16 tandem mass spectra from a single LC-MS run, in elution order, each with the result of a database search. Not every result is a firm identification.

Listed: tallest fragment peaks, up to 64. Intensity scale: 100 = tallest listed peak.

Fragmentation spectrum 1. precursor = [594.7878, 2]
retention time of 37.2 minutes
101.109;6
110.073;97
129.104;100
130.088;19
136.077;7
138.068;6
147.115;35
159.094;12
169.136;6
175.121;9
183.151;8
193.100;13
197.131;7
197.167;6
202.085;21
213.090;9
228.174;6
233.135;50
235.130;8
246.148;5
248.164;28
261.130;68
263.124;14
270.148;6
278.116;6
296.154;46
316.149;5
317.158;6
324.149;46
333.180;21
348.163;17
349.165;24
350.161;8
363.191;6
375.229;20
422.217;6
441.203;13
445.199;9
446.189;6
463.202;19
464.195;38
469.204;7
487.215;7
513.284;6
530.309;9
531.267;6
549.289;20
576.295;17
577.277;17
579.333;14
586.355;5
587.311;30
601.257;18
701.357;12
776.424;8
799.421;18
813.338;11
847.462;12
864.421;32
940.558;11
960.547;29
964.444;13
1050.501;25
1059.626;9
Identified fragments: {"Imm-K": 101.109, "Imm-H": 110.073, "y1-H2O": 129.104, "y1-NH3": 130.088, "Imm-Y": 136.077, "y1": 147.115, "Imm-W": 159.094, "a2": 296.154, "b2": 324.149, "y3": 375.229, "internal-PDLD": 441.203, "internal-WYN": 464.195, "b3-H2O": 469.204, "b3": 487.215, "y5": 587.311, "b4": 601.257, "y6": 701.357, "b6": 813.338, "y7": 864.421, "y8": 1050.501}
Suggested sequence: HWYNPDLDK with an M+1 precursor
Probability correct: 99%
Other possibilities: none in contention
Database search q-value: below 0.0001

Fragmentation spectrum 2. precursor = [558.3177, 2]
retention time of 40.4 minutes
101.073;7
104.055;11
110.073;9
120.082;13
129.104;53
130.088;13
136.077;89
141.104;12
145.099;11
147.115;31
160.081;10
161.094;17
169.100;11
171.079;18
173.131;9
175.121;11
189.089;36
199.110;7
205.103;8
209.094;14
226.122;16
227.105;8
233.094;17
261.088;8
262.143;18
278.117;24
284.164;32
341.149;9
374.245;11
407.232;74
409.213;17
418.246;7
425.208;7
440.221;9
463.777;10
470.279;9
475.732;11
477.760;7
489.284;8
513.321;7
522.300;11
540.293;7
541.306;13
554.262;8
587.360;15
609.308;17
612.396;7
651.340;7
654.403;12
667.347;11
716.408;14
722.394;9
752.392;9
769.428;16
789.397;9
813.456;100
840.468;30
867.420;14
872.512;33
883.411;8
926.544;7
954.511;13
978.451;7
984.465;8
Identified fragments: {"y1-H2O": 129.104, "y1-NH3": 130.088, "y1": 147.115, "a2": 161.094, "b2-H2O": 171.079, "b2": 189.089, "b3-H2O": 284.164, "internal-PEN": 341.149, "y3": 374.245, "y7^2": 407.232, "internal-PENV": 440.221, "y8^2": 463.777, "internal-PENVN": 554.262, "y5": 587.360, "internal-PENVNL": 667.347, "y6": 716.408, "y7": 813.456, "y8": 926.544}
Suggested sequence: TSLPENVNLK with an M+1 precursor
Probability correct: 99%
Other possibilities: none in contention
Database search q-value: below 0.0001

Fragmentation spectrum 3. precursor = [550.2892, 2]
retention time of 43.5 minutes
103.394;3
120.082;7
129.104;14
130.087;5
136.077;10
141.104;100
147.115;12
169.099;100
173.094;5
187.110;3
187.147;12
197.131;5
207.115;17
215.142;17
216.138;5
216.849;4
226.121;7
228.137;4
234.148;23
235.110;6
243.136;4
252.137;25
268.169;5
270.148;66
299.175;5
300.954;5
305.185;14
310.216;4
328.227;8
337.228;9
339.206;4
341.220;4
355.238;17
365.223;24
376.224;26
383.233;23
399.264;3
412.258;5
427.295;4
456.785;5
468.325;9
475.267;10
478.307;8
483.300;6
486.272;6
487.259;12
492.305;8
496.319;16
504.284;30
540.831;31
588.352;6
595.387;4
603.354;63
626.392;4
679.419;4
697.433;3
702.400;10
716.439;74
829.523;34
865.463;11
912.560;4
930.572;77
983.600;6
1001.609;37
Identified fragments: {"Imm-F": 120.082, "Imm-Y": 136.077, "a2": 207.115, "b2": 235.110, "y5": 475.267, "y6": 588.352, "y7": 702.400, "y8": 865.463}
Suggested sequence: SFYNLSAAAR
Probability correct: 50%
Other possibilities: none in contention

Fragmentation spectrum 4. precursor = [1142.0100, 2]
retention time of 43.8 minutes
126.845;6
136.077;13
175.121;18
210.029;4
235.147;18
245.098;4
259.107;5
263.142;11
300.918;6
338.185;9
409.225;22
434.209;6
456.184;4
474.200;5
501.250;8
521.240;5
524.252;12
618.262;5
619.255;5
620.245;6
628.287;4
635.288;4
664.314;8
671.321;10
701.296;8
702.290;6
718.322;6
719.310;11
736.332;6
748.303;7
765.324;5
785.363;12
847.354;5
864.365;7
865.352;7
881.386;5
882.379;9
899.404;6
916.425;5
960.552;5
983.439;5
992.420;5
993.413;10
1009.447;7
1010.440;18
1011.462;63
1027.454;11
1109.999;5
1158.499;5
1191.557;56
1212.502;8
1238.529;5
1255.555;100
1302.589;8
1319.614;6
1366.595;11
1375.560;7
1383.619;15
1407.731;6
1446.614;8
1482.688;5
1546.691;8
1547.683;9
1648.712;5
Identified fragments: {"Imm-Y": 136.077, "y1": 175.121, "a2": 235.147, "internal-PM[Oxidation]": 245.098, "internal-GNS": 259.107, "b2": 263.142, "y2": 338.185, "y3": 409.225, "b4": 434.209, "b5": 521.240, "y4": 524.252, "b6-NH3": 618.262, "y10^2": 628.287, "b6": 635.288, "y5": 671.321, "b7-H2O": 718.322, "b7-NH3": 719.310, "b7": 736.332, "y12-NH3^2": 765.324, "y6": 785.363, "y14^2": 881.386, "b8-NH3": 882.379, "b8": 899.404, "b9-H2O": 1009.447, "y17^2": 1010.440, "y8": 1011.462, "b9": 1027.454, "y9": 1158.499, "y10-CH4SO": 1191.557, "y10-NH3": 1238.529, "y10": 1255.555, "y11-CH4SO": 1319.614, "y11-NH3": 1366.595, "y11": 1383.619, "y12-CH4SO": 1482.688, "y12": 1546.691, "b14-CH4SO": 1547.683}
Suggested sequence: YVGNSNTYQPM[Oxidation]PENFDAYR with an M+1 precursor
Probability correct: 99%
Other possibilities: none in contention
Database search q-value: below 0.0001

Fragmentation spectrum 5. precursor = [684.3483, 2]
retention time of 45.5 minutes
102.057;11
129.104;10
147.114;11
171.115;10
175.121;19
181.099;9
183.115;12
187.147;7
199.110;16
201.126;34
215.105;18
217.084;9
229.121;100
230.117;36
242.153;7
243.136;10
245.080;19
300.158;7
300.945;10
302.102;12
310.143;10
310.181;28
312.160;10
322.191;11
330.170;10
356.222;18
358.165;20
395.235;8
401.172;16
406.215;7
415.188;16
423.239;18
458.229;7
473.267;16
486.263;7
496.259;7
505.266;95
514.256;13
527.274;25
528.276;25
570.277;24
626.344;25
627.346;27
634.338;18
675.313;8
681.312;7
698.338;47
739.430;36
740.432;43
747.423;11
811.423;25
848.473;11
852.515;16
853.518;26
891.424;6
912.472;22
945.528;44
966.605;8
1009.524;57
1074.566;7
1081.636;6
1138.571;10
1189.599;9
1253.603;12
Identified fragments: {"Imm-E": 102.057, "internal-PT-CO": 171.115, "y1": 175.121, "internal-PT-H2O": 181.099, "internal-PT": 199.110, "a2": 201.126, "internal-DE-CO": 217.084, "b2": 229.121, "internal-LQ": 242.153, "internal-DE": 245.080, "y2": 322.191, "a3": 330.170, "b3": 358.165, "y6^2": 406.215, "y3": 423.239, "y8-CH4SO^2": 473.267, "y8-H2O^2": 496.259, "y8^2": 505.266, "y4": 570.277, "y5-CH4SO": 634.338, "y5-NH3": 681.312, "y5": 698.338, "y6-CH4SO": 747.423, "y6": 811.423, "y7-CH4SO": 848.473, "y7": 912.472, "y8-CH4SO": 945.528, "y8": 1009.524, "y9-CH4SO": 1074.566, "y9": 1138.571, "y10-CH4SO": 1189.599, "y10": 1253.603}
Suggested sequence: IDEPTLQM[Oxidation]TFR with an M+1 precursor
Probability correct: 99%
Other possibilities: none in contention
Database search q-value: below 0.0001

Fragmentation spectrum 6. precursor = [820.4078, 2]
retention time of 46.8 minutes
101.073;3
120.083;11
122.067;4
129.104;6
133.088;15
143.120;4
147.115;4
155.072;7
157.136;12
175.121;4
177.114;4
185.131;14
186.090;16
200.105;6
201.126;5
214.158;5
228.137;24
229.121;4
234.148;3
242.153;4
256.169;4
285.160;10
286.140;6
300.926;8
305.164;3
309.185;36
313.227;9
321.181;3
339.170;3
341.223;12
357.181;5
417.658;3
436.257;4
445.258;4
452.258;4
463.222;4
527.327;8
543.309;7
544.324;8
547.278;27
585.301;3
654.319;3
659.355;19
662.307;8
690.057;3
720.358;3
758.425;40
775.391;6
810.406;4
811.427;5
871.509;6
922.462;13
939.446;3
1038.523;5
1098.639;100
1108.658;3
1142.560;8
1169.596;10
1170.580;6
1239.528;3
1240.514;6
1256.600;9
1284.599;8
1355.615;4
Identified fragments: {"Imm-Q": 101.073, "Imm-F": 120.083, "y1-H2O": 129.104, "y1": 147.115, "a2": 157.136, "b2": 185.131, "y2": 234.148, "b3": 256.169, "y3": 321.181, "y5": 547.278, "y6": 662.307, "y7": 775.391, "y8": 922.462, "y10": 1142.560, "y11": 1256.600}
Suggested sequence: AIAQNGYFLDPESSK
Probability correct: 99%
Other possibilities: none in contention
Precursor mass error: +7.4 ppm
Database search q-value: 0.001

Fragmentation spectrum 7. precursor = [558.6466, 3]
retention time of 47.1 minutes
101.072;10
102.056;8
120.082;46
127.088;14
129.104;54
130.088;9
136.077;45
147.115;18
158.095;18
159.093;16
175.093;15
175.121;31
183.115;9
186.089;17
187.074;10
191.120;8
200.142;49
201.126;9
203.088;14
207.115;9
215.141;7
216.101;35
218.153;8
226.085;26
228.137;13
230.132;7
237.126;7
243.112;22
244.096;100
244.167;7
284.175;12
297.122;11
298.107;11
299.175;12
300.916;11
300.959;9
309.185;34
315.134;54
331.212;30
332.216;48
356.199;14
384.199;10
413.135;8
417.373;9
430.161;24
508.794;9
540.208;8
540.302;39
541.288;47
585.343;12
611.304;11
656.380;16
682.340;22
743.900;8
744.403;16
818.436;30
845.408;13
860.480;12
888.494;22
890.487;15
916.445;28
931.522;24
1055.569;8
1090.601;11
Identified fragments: {"Imm-Q": 101.072, "y1-H2O": 129.104, "y1-NH3": 130.088, "Imm-Y": 136.077, "y1": 147.115, "a2": 200.142, "b2": 228.137, "y2": 284.175, "y5": 585.343, "y6": 656.380, "y8": 890.487, "y10": 1090.601}
Suggested sequence: NLNQLSLAYATTVHK with an M+1 precursor
Probability correct: 95%
Other possibilities: none in contention
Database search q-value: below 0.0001

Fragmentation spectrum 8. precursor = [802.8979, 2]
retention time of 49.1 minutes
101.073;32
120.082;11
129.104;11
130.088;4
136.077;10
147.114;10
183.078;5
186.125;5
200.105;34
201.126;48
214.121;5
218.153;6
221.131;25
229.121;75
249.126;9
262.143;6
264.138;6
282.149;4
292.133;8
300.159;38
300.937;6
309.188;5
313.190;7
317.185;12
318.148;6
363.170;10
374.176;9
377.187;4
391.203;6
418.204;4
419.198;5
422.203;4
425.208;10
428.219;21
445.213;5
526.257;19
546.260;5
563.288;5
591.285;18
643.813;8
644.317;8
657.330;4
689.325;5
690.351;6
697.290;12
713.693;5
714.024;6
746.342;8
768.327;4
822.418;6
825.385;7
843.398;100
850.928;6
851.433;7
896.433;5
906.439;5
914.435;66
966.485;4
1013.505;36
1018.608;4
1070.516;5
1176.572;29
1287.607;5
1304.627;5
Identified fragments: {"Imm-Q": 101.073, "y1-H2O": 129.104, "y1-NH3": 130.088, "Imm-Y": 136.077, "y1": 147.114, "internal-AQ": 200.105, "a2": 201.126, "b2": 229.121, "y2": 262.143, "internal-QY-CO": 264.138, "b3-H2O": 282.149, "internal-QY": 292.133, "b3": 300.159, "internal-LAQ": 313.190, "internal-PGY": 318.148, "internal-AQY": 363.170, "internal-QYV": 391.203, "internal-PGYT": 419.198, "y7^2": 422.203, "y3": 425.208, "b4": 428.219, "y4": 526.257, "a5": 563.288, "b5": 591.285, "y11-H2O^2": 643.813, "y11-H2O^2 iso1": 644.317, "y5": 689.325, "b6": 690.351, "internal-PGYTYD": 697.290, "y6": 746.342, "y7-H2O": 825.385, "y7": 843.398, "y8-H2O": 896.433, "y8": 914.435, "y9": 1013.505, "y10": 1176.572, "y11-NH3": 1287.607, "y11": 1304.627}
Suggested sequence: DLAQYVAPGYTYDK with an M+1 precursor
Probability correct: 99%
Other possibilities: none in contention
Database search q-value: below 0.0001

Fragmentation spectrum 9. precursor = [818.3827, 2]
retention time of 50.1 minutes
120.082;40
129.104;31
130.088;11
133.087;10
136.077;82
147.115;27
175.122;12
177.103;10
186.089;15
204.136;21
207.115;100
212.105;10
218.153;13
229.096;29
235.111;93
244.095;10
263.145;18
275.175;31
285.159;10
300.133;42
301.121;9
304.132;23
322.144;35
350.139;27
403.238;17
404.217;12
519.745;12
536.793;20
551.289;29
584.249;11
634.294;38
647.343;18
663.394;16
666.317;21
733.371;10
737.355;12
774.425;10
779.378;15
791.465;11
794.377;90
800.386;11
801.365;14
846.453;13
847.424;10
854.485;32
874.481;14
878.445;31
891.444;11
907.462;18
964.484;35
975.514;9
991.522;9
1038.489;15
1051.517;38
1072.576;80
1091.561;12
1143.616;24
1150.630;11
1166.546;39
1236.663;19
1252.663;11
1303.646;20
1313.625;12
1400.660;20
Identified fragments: {"Imm-F": 120.082, "y1-H2O": 129.104, "y1-NH3": 130.088, "Imm-Y": 136.077, "y1": 147.115, "y2": 204.136, "a2": 207.115, "b2": 235.111, "internal-GAD": 244.095, "y3": 275.175, "b3-H2O": 304.132, "b3": 322.144, "internal-SFD": 350.139, "y4": 404.217, "y5": 551.289, "y6": 666.317, "y7": 737.355, "y8": 794.377, "y9": 907.462, "y10": 964.484, "y11": 1051.517, "y12": 1166.546, "y13": 1313.625, "y14": 1400.660}
Suggested sequence: YASFDSGIGADFEAGK with an M+1 precursor
Probability correct: 99%
Other possibilities: none in contention
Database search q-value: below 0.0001

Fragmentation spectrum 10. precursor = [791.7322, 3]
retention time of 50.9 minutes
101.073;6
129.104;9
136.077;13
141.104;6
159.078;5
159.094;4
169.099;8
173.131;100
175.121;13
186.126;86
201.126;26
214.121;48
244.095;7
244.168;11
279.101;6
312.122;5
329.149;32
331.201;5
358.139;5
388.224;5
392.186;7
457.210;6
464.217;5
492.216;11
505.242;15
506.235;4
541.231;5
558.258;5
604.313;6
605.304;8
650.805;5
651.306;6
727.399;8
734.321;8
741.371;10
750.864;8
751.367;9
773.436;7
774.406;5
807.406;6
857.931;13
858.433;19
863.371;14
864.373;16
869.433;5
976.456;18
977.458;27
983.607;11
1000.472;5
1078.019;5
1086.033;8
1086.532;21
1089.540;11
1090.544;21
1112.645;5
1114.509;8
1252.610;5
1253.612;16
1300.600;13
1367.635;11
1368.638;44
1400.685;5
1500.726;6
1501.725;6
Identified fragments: {"Imm-Q": 101.073, "Imm-W": 159.094, "a2": 173.131, "y1": 175.121, "b2": 201.126, "internal-VGG": 214.121, "internal-GGE": 244.095, "internal-GGEN": 358.139, "y4": 505.242, "b6-NH3": 541.231, "b6": 558.258, "y5": 604.313, "y10^2": 650.805, "y10^2 iso1": 651.306, "y6": 741.371, "y12^2": 750.864, "y12^2 iso1": 751.367, "y13^2": 807.406, "y14^2": 857.931, "y14^2 iso1": 858.433, "y7": 869.433, "y8": 1000.472, "y19^2": 1086.033, "y19^2 iso1": 1086.532, "y9": 1114.509, "y10": 1300.600, "y12": 1500.726, "y12 iso1": 1501.725}
Suggested sequence: TVGGENVTLTVWNMQHVSQDR with an M+2 precursor
Probability correct: 99%
Other possibilities: none in contention
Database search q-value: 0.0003

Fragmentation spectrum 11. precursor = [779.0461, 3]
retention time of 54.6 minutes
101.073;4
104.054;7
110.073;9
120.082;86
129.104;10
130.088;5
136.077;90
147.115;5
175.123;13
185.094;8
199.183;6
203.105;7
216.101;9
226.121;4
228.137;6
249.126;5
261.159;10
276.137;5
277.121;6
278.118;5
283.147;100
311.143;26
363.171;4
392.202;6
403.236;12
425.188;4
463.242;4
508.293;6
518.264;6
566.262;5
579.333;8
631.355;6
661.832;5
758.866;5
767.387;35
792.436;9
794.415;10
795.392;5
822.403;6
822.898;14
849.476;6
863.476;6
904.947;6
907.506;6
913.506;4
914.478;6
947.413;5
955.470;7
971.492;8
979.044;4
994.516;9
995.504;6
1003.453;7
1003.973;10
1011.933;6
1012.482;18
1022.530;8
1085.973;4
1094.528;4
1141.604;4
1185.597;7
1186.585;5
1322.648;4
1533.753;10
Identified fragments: {"Imm-Q": 101.073, "Imm-H": 110.073, "Imm-F": 120.082, "Imm-Y": 136.077, "y1": 175.123, "internal-NT": 216.101, "internal-QP": 226.121, "internal-TF": 249.126, "internal-FQ": 276.137, "internal-YN": 278.118, "a2": 283.147, "b2": 311.143, "internal-NTF": 363.171, "y3": 403.236, "b3": 425.188, "y4": 518.264, "b9-H2O^2": 566.262, "y5": 631.355, "y10^2": 661.832, "y12-NH3^2": 758.866, "y12^2": 767.387, "y6": 794.415, "y13-H2O^2": 822.403, "y13-NH3^2": 822.898, "y14^2": 904.947, "y7": 907.506, "y15^2": 955.470, "y16-NH3^2": 1003.973, "y8": 1022.530, "y9": 1185.597, "y10": 1322.648, "y12": 1533.753}
Suggested sequence: FYNTFQPNHYDIYLDIDR with an M+1 precursor
Probability correct: 99%
Other possibilities: none in contention
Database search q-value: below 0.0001

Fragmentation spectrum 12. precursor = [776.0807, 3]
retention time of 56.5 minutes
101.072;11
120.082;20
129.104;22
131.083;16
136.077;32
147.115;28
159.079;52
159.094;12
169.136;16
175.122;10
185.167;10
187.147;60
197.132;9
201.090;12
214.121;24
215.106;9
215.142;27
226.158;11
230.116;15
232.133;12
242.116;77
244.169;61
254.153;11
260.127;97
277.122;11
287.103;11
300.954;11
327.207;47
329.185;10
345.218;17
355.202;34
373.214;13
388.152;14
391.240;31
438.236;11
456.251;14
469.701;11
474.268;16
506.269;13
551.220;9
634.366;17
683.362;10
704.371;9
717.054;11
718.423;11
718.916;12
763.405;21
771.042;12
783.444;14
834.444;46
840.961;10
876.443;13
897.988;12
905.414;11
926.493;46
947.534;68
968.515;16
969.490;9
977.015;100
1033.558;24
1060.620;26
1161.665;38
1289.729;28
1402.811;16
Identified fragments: {"Imm-Q": 101.072, "Imm-F": 120.082, "y1-H2O": 129.104, "a2": 131.083, "Imm-Y": 136.077, "y1": 147.115, "b2": 159.079, "internal-TI-CO": 187.147, "internal-TI-H2O": 197.132, "internal-AE": 201.090, "internal-TI": 215.142, "y2-H2O": 226.158, "internal-QT": 230.116, "a3": 232.133, "b3-H2O": 242.116, "y2": 244.169, "b3": 260.127, "internal-GND": 287.103, "internal-AEK": 329.185, "a4": 345.218, "b4-H2O": 355.202, "b4": 373.214, "internal-TGND": 388.152, "y3": 391.240, "b5-H2O": 456.251, "y8^2": 474.268, "y4": 506.269, "y5": 634.366, "y6": 763.405, "y13^2": 783.444, "y7": 834.444, "y14^2": 840.961, "y15^2": 897.988, "b9-H2O": 905.414, "y16^2": 926.493, "y8": 947.534, "y17-NH3^2": 968.515, "y17^2": 977.015, "y18^2": 1033.558, "y9": 1060.620, "y10": 1161.665, "y11": 1289.729, "y12": 1402.811}
Suggested sequence: TGTITGNDYLQTILAEKDFPK with an M+1 precursor
Probability correct: 99%
Other possibilities: none in contention
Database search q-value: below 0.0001

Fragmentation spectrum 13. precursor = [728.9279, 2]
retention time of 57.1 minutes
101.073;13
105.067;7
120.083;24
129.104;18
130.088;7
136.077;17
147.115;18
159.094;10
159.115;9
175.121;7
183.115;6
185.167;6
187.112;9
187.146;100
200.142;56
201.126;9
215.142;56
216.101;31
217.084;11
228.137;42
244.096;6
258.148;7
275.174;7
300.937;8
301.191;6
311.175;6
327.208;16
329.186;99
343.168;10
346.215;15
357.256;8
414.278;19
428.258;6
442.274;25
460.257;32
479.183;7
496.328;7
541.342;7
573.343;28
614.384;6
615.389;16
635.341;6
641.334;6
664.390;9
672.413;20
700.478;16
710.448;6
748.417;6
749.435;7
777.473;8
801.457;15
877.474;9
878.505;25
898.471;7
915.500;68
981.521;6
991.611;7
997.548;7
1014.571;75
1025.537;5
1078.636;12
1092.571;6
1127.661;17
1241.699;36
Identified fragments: {"Imm-Q": 101.073, "y1-H2O": 129.104, "y1-NH3": 130.088, "y1": 147.115, "a2": 187.146, "internal-LN-CO": 200.142, "b2": 215.142, "internal-NE-CO": 216.101, "internal-LN": 228.137, "internal-NE": 244.096, "y2-NH3": 258.148, "y2": 275.174, "a3": 301.191, "b3-H2O": 311.175, "internal-NIV": 327.208, "b3": 329.186, "internal-VNE": 343.168, "y3": 346.215, "a4": 414.278, "b4": 442.274, "y4": 460.257, "b5": 541.342, "y5": 573.343, "y6": 672.413, "y7": 801.457, "y8-NH3": 898.471, "y8": 915.500, "y9-NH3": 997.548, "y9": 1014.571, "y10": 1127.661, "y11": 1241.699}
Suggested sequence: TLNIVNEVLNAQK with an M+1 precursor
Probability correct: 99%
Other possibilities: none in contention
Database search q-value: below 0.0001

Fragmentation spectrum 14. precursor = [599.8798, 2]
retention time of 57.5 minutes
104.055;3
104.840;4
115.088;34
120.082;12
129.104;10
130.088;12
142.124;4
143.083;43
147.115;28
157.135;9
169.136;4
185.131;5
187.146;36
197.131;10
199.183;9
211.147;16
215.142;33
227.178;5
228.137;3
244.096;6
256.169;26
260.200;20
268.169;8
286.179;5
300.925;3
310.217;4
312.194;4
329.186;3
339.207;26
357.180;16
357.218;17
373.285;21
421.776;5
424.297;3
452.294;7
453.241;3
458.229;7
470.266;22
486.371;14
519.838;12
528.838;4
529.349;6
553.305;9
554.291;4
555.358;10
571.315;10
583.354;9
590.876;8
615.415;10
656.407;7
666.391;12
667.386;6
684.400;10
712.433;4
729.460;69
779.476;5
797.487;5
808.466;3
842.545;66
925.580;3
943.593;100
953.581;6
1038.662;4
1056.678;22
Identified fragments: {"a2": 115.088, "y1-H2O": 129.104, "y1-NH3": 130.088, "b2": 143.083, "y1": 147.115, "internal-AL-CO": 157.135, "internal-AL": 185.131, "internal-LT-CO": 187.146, "internal-LT-H2O": 197.131, "internal-LL-CO": 199.183, "internal-LT": 215.142, "internal-LL": 227.178, "internal-IN": 228.137, "internal-NE": 244.096, "b3": 256.169, "y2": 260.200, "internal-ALT-H2O": 268.169, "internal-ALT": 286.179, "internal-TIN": 329.186, "b4-H2O": 339.207, "internal-INE": 357.180, "b4": 357.218, "y3": 373.285, "y7^2": 421.776, "b5-H2O": 452.294, "internal-TINE": 458.229, "internal-INEL": 470.266, "y4": 486.371, "y9-H2O^2": 519.838, "y9^2": 528.838, "y10-H2O^2": 555.358, "precursor-H2O^2": 590.876, "y5": 615.415, "y6-NH3": 712.433, "y6": 729.460, "b8-H2O": 808.466, "y7": 842.545, "y8-H2O": 925.580, "y8": 943.593, "y9-H2O": 1038.662, "y9": 1056.678}
Suggested sequence: AALTINELLIK
Probability correct: 99%
Other possibilities: none in contention
Precursor mass error: +9.8 ppm
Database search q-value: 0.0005

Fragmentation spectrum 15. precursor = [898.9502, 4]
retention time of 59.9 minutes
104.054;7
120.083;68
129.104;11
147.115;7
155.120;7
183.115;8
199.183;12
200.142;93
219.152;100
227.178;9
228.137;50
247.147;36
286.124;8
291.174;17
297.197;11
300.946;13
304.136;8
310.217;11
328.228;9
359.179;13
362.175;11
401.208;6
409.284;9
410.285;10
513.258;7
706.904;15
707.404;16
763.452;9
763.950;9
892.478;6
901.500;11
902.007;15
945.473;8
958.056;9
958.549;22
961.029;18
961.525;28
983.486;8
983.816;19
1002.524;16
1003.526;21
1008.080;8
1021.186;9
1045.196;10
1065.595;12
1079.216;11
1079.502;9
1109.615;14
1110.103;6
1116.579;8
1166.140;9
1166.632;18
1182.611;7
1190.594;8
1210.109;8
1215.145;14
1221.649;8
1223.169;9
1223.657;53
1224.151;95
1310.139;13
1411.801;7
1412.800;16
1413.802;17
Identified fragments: {"Imm-M": 104.054, "y1-H2O": 129.104, "y1": 147.115, "a2": 200.142, "b2": 228.137, "b3": 359.179, "b5-H2O": 513.258, "y26^3": 983.486, "y26^3 iso1": 983.816, "y27^3": 1021.186, "y10": 1190.594, "y21^2": 1210.109, "y23^2": 1310.139}
Suggested sequence: NIMTAIDTIAETQGHTIAYDELGNTHTYEQLK with an M+1 precursor
Probability correct: 60%
Other possibilities: none in contention

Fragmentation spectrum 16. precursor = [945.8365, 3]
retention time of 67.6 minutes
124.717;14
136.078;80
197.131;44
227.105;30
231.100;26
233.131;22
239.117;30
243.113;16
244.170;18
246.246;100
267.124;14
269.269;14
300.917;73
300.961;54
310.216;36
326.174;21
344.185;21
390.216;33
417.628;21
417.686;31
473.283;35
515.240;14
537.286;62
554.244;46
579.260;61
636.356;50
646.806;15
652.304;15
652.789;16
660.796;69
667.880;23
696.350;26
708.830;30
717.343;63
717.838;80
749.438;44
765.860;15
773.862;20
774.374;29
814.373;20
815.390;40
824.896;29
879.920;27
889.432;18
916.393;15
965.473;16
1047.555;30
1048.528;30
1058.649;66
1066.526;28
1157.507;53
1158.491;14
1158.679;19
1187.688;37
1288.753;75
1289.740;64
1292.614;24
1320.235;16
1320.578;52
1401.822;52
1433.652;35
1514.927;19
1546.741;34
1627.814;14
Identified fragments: {"Imm-Y": 136.078, "internal-PV": 197.131, "internal-EP": 227.105, "internal-TE": 231.100, "b2": 239.117, "internal-NQ": 243.113, "internal-LPV": 310.216, "internal-ITE-H2O": 326.174, "internal-ITE": 344.185, "y4": 390.216, "y9^2": 473.283, "b8^2": 515.240, "y5": 537.286, "b4": 554.244, "b9^2": 579.260, "y6": 636.356, "b10^2": 660.796, "b11-NH3^2": 708.830, "b11^2": 717.343, "y7": 749.438, "b12^2": 773.862, "b6": 814.373, "b13-H2O^2": 815.390, "b14-H2O^2": 879.920, "y10": 1058.649, "b9": 1157.507, "y11": 1187.688, "y12": 1288.753, "b10": 1320.578, "y13": 1401.822, "b11": 1433.652, "y14": 1514.927, "b12": 1546.741}
Suggested sequence: THWEPYTNQYLITELPVLVFGTGR with an M+1 precursor
Probability correct: 99%
Other possibilities: none in contention
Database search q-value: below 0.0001

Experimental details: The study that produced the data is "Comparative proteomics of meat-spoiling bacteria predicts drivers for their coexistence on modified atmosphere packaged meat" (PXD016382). Recorded for this sample: material: bacterial cells; medium: meat simulation medium; time: exponential growth phase. Cleaved with trypsin. Spectra were recorded on Q Exactive HF-X using HCD fragmentation.